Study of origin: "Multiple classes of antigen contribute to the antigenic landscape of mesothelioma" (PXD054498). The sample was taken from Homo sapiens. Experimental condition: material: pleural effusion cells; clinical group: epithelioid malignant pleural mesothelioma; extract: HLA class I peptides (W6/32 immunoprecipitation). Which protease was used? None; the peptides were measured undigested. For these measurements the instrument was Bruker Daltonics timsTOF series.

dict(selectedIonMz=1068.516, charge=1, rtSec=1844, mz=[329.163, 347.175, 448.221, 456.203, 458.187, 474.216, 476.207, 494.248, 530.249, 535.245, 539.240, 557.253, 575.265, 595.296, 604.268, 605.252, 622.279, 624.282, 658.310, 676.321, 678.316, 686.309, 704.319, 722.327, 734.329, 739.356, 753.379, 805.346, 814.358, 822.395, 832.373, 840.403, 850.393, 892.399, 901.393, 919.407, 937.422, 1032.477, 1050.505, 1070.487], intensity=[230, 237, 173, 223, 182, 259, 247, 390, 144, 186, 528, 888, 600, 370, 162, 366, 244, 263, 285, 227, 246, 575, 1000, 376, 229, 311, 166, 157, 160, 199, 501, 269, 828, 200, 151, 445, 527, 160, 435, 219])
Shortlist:
- EVSSATFQSL (very high, 99%)
Chemical formula: C46H73N11O18
Calculated mass: 1067.5135 Da
Intensity explained: 57%
Source protein: Nuclear factor erythroid 2-related factor 2 (NFE2L2, Q16236)
Residues: 134-143
Protein's organism: Homo sapiens
Measured neutral mass: 1067.509 Da
Residues whose order the peaks leave open: E1-V2, S4-A5
Peak labels:
mz,ion
704.319,b_7-H2O
557.253,b_6-H2O
850.393,b_8
575.265,b_6
937.422,b_9
832.373,b_8-H2O
919.407,b_9-H2O
1050.505,prec-H2O
494.248,y_4
722.327,b_7
595.296,y_5
840.403,y_8
474.216,b_5
456.203,b_5-H2O
822.395,y_8-H2O
448.221,ATFQ internal
753.379,y_7